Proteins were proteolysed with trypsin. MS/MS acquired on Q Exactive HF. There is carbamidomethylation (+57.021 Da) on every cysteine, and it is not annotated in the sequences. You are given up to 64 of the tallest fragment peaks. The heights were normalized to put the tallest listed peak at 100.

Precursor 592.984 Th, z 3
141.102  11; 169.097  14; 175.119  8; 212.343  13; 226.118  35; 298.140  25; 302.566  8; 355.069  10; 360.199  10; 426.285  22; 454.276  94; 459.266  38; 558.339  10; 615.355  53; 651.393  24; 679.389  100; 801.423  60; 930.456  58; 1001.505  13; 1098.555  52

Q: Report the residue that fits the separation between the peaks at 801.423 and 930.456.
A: A gap of 129.033 fits glutamate (E), residue mass 129.043.

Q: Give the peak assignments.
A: y1 (175.119), y3 (360.199), y4 (459.266), y5 (558.339), y6 (615.355), y8 (801.423), y9 (930.456), y10 (1001.505), y11 (1098.555), b4 (454.276), b6 (679.389), a4 (426.285), a6 (651.393), int(PA-CO) (141.102), int(PA) (169.097), int(PQ) (226.118), int(PAE) (298.140)

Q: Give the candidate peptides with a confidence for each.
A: RTPVPQPAEGEGVVANR (99%)

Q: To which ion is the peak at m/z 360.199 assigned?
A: mz=360.199; ion=y3; description=the last 3 residues (ANR), charge 1+

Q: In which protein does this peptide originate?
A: FAD-dependent oxidoreductase (MLI01_15730, A0A4Y4B4L3, Microbacterium maritypicum), residues 426 to 442 (not unique: other genes encoding it, 3).

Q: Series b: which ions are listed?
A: b4 and b6.

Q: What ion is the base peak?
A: What appears at m/z 679.389 is b6, namely the first 6 residues (RTPVPQ), charge 1+.